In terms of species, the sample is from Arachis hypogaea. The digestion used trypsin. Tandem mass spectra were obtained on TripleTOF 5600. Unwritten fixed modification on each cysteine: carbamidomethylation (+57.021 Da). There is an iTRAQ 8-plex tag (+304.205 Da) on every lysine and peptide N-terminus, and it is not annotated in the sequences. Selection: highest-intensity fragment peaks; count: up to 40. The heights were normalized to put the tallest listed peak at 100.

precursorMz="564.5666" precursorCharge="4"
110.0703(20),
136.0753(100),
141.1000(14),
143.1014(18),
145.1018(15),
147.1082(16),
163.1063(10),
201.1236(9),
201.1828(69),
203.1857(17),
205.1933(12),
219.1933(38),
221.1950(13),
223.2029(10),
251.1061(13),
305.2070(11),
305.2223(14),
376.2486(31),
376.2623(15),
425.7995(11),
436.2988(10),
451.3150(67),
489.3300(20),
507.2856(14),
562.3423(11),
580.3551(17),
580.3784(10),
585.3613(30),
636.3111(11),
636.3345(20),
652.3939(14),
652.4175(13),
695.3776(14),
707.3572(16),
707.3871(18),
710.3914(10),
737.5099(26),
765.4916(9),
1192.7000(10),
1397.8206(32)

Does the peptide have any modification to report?
Negative.

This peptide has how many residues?
11 amino acid residues.

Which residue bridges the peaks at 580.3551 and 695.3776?
Gap 115.0225: aspartate (D), residue mass 115.0269.

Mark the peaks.
y1+ +K 451.3150, y2+ +E 580.3551, y3+ +D 695.3776, b1+ +K 737.5099, b2++ +I 425.7995, b5++ +GFD 585.3613, b7+ +LD 1397.8206, y2-H2O+ 562.3423, Y immonium 136.0753, intact tag 305.2070

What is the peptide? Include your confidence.
- KIGFDLDYDEK [confident, 99%]

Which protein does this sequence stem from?
Clp R domain-containing protein (Ahy_A08g041178, A0A445C1V2), residues 804 to 814.

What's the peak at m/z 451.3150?
m/z 451.3150 is y1+: the last residue (K), charge 1+.

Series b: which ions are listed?
b1, b2, b5 and b7.

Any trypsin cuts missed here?
Cleavage did not occur after K1; the total is 1.